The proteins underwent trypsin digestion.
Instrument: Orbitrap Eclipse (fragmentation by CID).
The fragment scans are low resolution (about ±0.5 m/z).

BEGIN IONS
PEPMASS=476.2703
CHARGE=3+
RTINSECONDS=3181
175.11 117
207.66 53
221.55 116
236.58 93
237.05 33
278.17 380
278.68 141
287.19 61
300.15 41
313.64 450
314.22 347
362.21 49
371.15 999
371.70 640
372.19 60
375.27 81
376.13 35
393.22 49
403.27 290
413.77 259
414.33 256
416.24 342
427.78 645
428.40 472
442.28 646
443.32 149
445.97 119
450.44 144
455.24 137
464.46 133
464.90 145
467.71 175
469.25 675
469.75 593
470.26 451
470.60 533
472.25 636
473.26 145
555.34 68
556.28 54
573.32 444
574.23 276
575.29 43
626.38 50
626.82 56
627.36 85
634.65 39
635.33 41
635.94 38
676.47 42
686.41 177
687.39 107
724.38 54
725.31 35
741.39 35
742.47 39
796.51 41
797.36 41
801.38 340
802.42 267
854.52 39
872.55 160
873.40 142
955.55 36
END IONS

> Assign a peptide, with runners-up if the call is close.
[TMTpro]-HLADLTPAER
Confidence: 99%
Other possibilities: none in contention

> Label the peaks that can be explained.
y(1) (175.11) | y(3) (375.27) | y(4) (472.25) | y(4)++ (236.58) | y(5) (573.32) | y(6) (686.41) | y(7) (801.38) | y(8) (872.55) | b(1) (442.28) | b(1)++ (221.55) | b(2) (555.34) | b(3) (626.38) | b(3)++ (313.64) | b(4) (741.39) | b(4)++ (371.15) | b(5) (854.52) | b(5)++ (427.78) | b(6) (955.55) | b(9)++ (626.82) | y(4)-NH3 (455.24) | b(6)-H2O++ (469.25) | a(1) (414.33) | b(2)++ or y(5)-H2O++ (278.17) | b(1) isotope (443.32) | y(4) isotope (473.26)

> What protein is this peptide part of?
Probable dual-specificity RNA methyltransferase RlmN (rlmN, A0A291QH92), residues 21 to 30.

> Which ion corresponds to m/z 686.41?
m/z 686.41: y(6), the last 6 residues (LTPAER), charge 1+.

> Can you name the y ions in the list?
y1, y3, y4, y5, y6, y7 and y8.

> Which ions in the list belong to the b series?
b1, b2, b3, b4, b5, b6 and b9.